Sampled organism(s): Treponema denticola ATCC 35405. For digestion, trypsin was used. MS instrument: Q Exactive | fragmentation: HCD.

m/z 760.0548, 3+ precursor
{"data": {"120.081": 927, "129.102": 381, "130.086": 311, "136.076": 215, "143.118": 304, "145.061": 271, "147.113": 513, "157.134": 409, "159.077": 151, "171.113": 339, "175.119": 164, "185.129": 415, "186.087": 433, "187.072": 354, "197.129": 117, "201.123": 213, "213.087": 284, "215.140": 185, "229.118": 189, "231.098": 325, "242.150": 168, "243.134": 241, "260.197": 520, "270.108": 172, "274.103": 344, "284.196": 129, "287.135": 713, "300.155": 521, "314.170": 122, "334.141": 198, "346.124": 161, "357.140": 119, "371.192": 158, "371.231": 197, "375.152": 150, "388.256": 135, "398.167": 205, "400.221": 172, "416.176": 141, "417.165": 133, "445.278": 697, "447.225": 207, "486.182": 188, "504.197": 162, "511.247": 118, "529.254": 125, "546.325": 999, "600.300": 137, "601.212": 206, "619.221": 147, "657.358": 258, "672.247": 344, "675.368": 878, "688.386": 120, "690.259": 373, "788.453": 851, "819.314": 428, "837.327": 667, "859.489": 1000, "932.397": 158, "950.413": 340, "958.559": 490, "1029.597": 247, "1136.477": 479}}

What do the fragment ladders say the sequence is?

The precursor has m/z 760.0548 and charge 3+, which gives a neutral mass of 2277.143 Da.

y series, C-terminal end first, starting from the mass of water plus a proton (19.018):
y1 147.113: +128.095 = K
y2 260.197: +113.084 = L/I
y3 388.256: +128.059 = Q
y4 445.278: +57.022 = G
y5 546.325: +101.047 = T
y6 675.368: +129.043 = E
y7 788.453: +113.085 = L/I
y8 859.489: +71.036 = A
y9 958.559: +99.070 = V
y10 1029.597: +71.038 = A
MH+ minus the last y ion: 1248.55 = a gap that this step does not resolve

Take a proton (1.007) as the start and read the b series from the N-terminus:
b2 145.061: +144.054 = a gap that could be G + S
b3 274.103: +129.042 = E
b4 375.152: +101.049 = T
b5 504.197: +129.045 = E
b6 619.221: +115.024 = D
b7 690.259: +71.038 = A
b8 837.327: +147.068 = F
b9 950.413: +113.086 = L/I
b ion 1136.477: +186.064 = a gap that could be W, or A + D, or E + G

Joining the ladders at b 1136.477 and y 1029.597: 113.08 = L/I

These singly charged ions give only part of the sequence: {144.054}ETEDAFL{186.064}LAVALETGQLK. Any L could be I.

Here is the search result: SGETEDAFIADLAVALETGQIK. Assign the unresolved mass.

The gap of 144.054 is SG, calculated 144.053.
The gap of 186.064 is AD, calculated 186.064.
Its calculated mass is 2277.138 Da, and the precursor gives 2277.143.

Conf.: 99%
Annotated peaks:
859.489 → y8
546.325 → y5
120.081 → imm F
675.368 → y6
788.453 → y7
287.135 → int(TGQ)
445.278 → y4
837.327 → b8
300.155 → int(IAD)
260.197 → y2
147.113 → y1
958.559 → y9
1136.477 → b11
186.087 → int(GQ)
819.314 → b8-H2O
185.129 → int(IA)
157.134 → int(IA-CO)
129.102 → y1-H2O
690.259 → b7
187.072 → int(GE)
274.103 → b3
672.247 → b7-H2O
950.413 → b9
171.113 → int(AV)
231.098 → int(ET)
130.086 → y1-NH3
143.118 → int(AV-CO)
213.087 → int(ET-H2O)
145.061 → b2
657.358 → y6-H2O
1029.597 → y10
243.134 → int(LE)
201.123 → int(DL-CO)
447.225 → int(DAFI)
601.212 → b6-H2O
334.141 → int(DAF)
371.231 → y3-NH3
229.118 → int(DL)
486.182 → b5-H2O
215.140 → int(LE-CO)
400.221 → int(TGQI)
242.150 → int(QI)
504.197 → b5
346.124 → int(TED)
371.192 → int(ADLA)
932.397 → b9-H2O
159.077 → int(TG)
375.152 → b4
619.221 → b6
416.176 → int(ETGQ)
388.256 → y3
417.165 → int(GETE)
284.196 → int(LAV)
314.170 → int(ALE)
357.140 → b4-H2O